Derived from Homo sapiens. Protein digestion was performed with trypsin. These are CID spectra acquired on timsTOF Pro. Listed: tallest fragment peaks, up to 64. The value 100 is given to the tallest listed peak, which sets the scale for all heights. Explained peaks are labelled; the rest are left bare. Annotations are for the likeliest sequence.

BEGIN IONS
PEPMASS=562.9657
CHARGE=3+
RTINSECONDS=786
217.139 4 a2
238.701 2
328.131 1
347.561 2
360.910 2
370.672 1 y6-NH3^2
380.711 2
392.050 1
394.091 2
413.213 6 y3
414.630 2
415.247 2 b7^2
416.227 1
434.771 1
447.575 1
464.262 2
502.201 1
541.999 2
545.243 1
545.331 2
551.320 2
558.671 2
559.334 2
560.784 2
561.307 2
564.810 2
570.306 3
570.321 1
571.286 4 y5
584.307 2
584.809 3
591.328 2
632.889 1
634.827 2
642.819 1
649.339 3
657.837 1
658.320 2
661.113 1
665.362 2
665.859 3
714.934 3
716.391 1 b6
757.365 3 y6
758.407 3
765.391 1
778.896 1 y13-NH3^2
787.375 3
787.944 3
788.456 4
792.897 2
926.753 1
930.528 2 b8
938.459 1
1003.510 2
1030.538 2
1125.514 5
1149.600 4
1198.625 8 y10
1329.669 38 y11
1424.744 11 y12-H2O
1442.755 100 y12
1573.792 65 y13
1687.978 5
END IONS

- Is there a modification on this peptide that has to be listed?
  Modifications to report: none.

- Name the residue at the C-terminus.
  K = lysine.

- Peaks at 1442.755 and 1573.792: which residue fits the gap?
  Here the gap is 131.037, a match for methionine (M) with its residue mass of 131.040.

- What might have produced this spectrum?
  1) IMLMARLTWASHEK (high)